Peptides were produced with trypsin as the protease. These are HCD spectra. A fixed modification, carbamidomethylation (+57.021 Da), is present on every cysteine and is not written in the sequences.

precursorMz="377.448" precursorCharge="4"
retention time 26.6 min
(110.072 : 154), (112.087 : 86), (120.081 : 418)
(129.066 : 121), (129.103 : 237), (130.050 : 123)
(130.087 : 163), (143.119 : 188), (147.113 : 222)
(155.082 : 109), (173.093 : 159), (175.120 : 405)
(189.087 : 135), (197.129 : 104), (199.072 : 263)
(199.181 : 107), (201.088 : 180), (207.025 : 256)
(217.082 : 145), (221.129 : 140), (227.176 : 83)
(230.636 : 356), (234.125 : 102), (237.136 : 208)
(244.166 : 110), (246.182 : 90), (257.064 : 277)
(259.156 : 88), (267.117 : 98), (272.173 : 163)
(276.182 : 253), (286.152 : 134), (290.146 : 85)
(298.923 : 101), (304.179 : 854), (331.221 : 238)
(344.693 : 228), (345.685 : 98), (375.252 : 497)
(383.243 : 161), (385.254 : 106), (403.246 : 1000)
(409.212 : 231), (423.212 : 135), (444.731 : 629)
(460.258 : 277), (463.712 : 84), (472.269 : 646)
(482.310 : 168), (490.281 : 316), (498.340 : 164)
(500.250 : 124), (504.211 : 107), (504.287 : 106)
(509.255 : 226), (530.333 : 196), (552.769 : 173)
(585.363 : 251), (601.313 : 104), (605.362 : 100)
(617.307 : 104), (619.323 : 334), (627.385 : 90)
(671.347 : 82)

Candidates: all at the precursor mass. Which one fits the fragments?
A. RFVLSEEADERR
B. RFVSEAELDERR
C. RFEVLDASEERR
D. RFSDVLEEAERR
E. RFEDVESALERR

RFVSEAELDERR, listed as B. Count of matched b and y ions: 7 for A, 14 for B, 5 for C, 5 for D and 5 for E.

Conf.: almost certain, 99%
Fragment assignments:
* 175.120 = y1
* 331.221 = y2
* 460.258 = y3
* 230.636 = y3++
* 344.693 = y5++
* 409.212 = y6++
* 444.731 = y7++
* 509.255 = y8++
* 552.769 = y9++
* 304.179 = b2
* 403.246 = b3
* 490.281 = b4
* 619.323 = b5
* 345.685 = b6++
* 671.347 = y5-NH3
* 500.250 = y8-H2O++
* 472.269 = b4-H2O
* 601.313 = b5-H2O
* 276.182 = a2
* 375.252 = a3
* 173.093 = int. EA-CO
* 189.087 = int. SE-CO
* 199.072 = int. SE-H2O
* 201.088 = int. EA
* 217.082 = int. SE
* 286.152 = int. ER
* 112.087 = Imm-R-NH3
* 120.081 = Imm-F